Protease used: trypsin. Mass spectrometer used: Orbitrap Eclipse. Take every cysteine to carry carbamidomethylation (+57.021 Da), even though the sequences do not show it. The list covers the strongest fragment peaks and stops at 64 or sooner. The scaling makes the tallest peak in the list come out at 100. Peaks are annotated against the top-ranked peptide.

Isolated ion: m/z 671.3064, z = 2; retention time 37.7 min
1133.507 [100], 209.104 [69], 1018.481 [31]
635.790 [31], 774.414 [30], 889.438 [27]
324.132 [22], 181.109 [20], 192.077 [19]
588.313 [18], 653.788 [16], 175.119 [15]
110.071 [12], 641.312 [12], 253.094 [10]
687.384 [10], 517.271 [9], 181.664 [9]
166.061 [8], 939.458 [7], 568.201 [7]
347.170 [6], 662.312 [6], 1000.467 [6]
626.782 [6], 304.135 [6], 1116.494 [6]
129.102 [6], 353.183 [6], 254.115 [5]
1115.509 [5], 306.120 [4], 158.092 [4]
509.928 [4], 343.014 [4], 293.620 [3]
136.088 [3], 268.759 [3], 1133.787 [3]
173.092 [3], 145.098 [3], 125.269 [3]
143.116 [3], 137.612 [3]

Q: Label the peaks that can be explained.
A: {"110.071": "immonium H", "158.092": "y1-NH3", "175.119": "y1", "181.109": "a2", "209.104": "b2", "253.094": "int(HD)", "306.120": "b3-H2O", "324.132": "b3", "347.170": "y3", "517.271": "y5", "568.201": "b5", "588.313": "y6", "626.782": "y12-H2O 2+", "635.790": "y12 2+", "662.312": "p-H2O 2+", "687.384": "y7", "774.414": "y8", "889.438": "y9", "1000.467": "y10-H2O", "1018.481": "y10", "1115.509": "y11-H2O", "1116.494": "y11-NH3", "1133.507": "y11"}

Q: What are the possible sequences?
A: AHDEDSVAGIGDR
Estimated confidence: 99%